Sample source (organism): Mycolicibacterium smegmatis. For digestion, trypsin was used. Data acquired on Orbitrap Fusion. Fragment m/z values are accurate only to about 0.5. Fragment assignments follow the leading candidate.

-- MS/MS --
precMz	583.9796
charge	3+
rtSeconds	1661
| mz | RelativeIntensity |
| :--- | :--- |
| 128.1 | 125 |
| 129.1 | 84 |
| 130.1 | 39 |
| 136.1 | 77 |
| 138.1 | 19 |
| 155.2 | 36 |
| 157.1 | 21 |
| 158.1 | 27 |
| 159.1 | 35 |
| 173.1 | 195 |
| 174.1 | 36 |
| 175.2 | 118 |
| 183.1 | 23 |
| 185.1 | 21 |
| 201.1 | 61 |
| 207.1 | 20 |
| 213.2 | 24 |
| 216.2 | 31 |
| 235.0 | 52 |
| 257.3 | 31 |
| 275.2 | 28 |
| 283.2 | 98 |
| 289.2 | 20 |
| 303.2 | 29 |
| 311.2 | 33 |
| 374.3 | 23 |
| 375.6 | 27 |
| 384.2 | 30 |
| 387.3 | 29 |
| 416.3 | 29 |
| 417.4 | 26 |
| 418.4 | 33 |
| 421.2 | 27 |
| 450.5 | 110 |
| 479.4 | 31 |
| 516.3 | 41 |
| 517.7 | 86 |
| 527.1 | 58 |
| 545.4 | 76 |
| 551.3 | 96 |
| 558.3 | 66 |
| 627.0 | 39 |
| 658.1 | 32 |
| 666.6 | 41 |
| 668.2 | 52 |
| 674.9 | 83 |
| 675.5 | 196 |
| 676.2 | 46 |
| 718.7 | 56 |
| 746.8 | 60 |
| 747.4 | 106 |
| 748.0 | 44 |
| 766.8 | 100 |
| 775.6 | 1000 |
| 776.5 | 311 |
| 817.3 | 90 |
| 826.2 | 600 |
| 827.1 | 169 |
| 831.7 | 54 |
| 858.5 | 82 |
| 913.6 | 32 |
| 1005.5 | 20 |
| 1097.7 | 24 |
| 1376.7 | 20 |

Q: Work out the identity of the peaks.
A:
y14^2+: 775.6
y15^2+: 826.2
a2: 173.1
y1: 175.2
y11^3+: 450.5
y14-18^2+ or y14-17^2+: 766.8
y15^3+: 551.3
y15-18^2+ or y15-17^2+: 817.3
y14^3+: 517.7
y11^2+: 674.9
b2: 201.1
y12^2+: 718.7
y4: 516.3
y2-17: 257.3
b5-18: 384.2
y3: 387.3
b2-18: 183.1
y1-18: 157.1

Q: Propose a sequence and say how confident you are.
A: VTGGSPHAIREEELVR
Match confidence: 99%

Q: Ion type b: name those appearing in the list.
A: b2.

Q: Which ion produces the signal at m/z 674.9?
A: Ion: y11^2+. m/z: 674.9. Corresponds to the last 11 residues (PHAIREEELVR), charge 2+.

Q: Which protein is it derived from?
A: MurNAc-LAA domain-containing protein (MSMEI_6744, I7FPF9), residues 169 to 184; the same sequence is also encoded elsewhere (other genes: 1).

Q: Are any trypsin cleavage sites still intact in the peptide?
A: 1 missed, following R10.